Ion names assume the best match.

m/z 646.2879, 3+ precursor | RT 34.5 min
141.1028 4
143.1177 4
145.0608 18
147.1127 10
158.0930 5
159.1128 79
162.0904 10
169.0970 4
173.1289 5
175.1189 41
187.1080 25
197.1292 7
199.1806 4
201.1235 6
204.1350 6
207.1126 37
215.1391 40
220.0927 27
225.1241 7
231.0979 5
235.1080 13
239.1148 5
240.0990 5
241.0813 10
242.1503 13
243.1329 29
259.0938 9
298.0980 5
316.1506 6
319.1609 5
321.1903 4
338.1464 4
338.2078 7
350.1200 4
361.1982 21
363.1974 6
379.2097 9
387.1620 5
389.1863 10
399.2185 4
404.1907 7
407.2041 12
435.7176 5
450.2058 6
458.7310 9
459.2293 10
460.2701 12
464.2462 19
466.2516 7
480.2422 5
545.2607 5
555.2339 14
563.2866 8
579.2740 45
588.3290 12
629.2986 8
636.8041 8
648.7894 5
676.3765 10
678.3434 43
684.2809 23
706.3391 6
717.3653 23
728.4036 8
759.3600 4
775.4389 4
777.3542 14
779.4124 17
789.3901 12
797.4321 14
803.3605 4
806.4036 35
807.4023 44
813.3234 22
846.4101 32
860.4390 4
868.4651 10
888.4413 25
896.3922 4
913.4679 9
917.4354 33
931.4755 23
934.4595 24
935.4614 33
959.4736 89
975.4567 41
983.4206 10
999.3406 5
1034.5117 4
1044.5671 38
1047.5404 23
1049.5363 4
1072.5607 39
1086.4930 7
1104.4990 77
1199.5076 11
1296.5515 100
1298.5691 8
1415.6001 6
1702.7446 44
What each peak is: y1 +R 175.12; y4 +NYC 555.23; y5 +E 684.28; y6 +E 813.32; y8 +GL 983.42; y10 +SE 1199.51; y11 +P 1296.55; y11++ 648.79; y14++ +ATH 803.36; y15 +P 1702.74; b2 +FS 235.11; y1-NH3 158.09; y12-H2O 1415.60; b8-H2O++ 404.19; a2 207.11; int. PATH 407.20
Call: FSPATHPSEGLEENYCR, 99%
Mods: none
Formula: C83H121N23O29S
Precursor mass error: -0.1 ppm
Intensity explained: 21%
Cleavages seen: 9 of 16
Measured neutral mass: 1935.842 Da
Stretches of unproven order: F1-S2, A4-H6, S8-E9, G10-L11, N14-C16

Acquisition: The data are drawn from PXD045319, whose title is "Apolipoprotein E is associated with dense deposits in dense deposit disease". Species: Homo sapiens. Sample conditions: material: laser-microdissected glomeruli (FFPE kidney biopsy); clinical group: dense deposit disease. The proteins had been digested by trypsin.